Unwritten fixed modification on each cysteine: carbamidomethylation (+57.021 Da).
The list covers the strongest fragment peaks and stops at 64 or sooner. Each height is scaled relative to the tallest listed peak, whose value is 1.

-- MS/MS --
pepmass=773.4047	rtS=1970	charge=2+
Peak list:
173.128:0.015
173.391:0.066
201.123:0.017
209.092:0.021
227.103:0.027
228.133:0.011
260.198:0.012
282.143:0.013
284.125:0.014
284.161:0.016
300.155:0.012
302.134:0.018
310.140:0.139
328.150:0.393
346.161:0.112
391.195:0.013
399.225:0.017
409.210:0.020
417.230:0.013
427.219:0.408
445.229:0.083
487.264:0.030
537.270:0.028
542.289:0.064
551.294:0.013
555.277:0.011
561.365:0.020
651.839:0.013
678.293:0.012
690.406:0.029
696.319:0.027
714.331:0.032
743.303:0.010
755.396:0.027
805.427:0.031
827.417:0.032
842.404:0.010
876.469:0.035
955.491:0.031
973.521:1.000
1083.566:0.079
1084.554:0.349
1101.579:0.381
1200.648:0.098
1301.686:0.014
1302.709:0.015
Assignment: [+42.0106]-TTTVQPADETSLIK
Probability correct: 0.99
Mods: acetylation on the N-terminus
Molecular formula: C66H112N16O26
Calculated mass: 1544.7934 Da
Error: +1.0 ppm
Share of listed intensity explained: 85%
Cleavages seen: 9 of 13
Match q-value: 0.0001
Source protein: Fumarate reductase iron-sulfur subunit (sdhB, A0A0D8FTF3)
Residues: 2-15
Organism: Ferrimicrobium acidiphilum
Residues the ladder does not order: T1-T2, T10-L12, I13-K14
Ion assignments:
internal TV-CO 173.128
internal TV 201.123
b2-H2O 227.103
internal VQ 228.133
y2 260.198
internal PAD 284.125
b3-H2O 328.150
b3 346.161
b4-H2O 427.219
b4 445.229
y9(2+) 487.264
y10-H2O(2+) 542.289
y10(2+) 551.294
b5-H2O 555.277
y5 561.365
y6 690.406
y7 805.427
y8 876.469
y9 973.521
y10-H2O 1083.566
y10-NH3 1084.554
y10 1101.579
y11 1200.648
y12 1301.686

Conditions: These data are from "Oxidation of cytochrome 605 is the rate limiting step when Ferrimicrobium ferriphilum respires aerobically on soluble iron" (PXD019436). This sample is of Ferrimicrobium acidiphilum DSM 19497 origin. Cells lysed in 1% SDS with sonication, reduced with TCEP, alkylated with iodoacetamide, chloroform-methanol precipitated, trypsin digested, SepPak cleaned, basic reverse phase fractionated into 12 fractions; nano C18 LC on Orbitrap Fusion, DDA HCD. The sample was digested using trypsin. For these measurements the instrument was Orbitrap Fusion and fragmentation was done by HCD.